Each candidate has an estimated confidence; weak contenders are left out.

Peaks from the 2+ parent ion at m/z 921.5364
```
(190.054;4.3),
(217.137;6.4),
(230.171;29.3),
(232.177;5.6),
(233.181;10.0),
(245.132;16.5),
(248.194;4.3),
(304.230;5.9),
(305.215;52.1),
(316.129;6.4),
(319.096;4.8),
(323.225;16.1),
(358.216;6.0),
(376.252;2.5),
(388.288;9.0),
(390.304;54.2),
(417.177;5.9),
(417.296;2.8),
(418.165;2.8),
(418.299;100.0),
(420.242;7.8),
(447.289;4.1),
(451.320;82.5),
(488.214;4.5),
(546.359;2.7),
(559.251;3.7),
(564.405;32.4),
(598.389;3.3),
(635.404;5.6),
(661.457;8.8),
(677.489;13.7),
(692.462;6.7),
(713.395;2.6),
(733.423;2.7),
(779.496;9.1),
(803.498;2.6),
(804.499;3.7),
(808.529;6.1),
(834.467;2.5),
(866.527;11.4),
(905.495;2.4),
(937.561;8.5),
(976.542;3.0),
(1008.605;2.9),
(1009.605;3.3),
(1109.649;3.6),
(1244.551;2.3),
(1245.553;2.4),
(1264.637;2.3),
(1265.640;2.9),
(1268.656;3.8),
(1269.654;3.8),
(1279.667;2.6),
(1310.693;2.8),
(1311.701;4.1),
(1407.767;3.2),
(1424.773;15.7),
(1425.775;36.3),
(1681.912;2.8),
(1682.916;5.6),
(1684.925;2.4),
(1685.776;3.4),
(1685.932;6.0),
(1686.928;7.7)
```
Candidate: (tmtpro)-IPW(diox)TAASSQLK(tmtpro)
Match probability: 90%
Modifications: a TMTpro tag on the N-terminus, dioxidation on W3 and a TMTpro tag on K11
Chemical formula: C71[13C]14H138N16[15N]4O24
Precursor error: +2.1 ppm
Backbone bonds with an ion: 9 of 10
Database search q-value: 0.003
Protein: SRA stem-loop-interacting RNA-binding protein, mitochondrial (SLIRP, Q9GZT3)
Location: 26-36
Taxon: Homo sapiens
Measured neutral mass: 1841.058 Da
Residues the ladder does not order: P2-W3
Labelled peaks: 305.22 [whole tag] | 316.13 [PW(diox) internal] | 390.30 [a1] | 417.18 [PW(diox)T internal] | 418.30 [b1] | 451.32 [y1] | 488.21 [PW(diox)TA internal] | 559.25 [PW(diox)TAA internal] | 564.41 [y2] | 692.46 [y3] | 733.42 [b3] | 779.50 [y4] | 834.47 [b4] | 866.53 [y5] | 937.56 [y6] | 976.54 [b6] | 1008.61 [y7] | 1009.61 [y7 isotope] | 1109.65 [y8] | 1310.69 [y9-NH3] | 1311.70 [y9-NH3 isotope] | 1424.77 [y10]

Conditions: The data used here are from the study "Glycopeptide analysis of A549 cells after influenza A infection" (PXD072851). The sample: organism: Homo sapiens; influenza A virus; strain: A549; material: cells; fraction: F13. The sample was digested using trypsin. The method of fragmentation was HCD.